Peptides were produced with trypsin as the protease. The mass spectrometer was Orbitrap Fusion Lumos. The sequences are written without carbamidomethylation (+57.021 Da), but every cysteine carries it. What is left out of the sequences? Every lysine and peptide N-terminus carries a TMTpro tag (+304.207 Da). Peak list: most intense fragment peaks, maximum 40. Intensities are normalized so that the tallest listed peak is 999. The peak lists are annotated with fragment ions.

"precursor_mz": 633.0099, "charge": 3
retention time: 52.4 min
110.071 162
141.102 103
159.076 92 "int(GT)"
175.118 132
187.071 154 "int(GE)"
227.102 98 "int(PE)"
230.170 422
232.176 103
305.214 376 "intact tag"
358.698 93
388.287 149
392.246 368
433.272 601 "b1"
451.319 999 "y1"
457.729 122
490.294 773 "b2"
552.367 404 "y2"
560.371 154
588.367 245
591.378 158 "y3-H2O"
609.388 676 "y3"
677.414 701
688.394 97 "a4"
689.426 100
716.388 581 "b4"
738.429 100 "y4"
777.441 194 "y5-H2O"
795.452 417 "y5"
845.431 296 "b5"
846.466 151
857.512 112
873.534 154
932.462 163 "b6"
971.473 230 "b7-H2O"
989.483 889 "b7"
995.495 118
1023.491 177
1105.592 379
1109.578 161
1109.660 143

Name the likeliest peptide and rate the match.
- QGPEESGLGEGTK: 0.99

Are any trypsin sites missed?
No missed cleavages.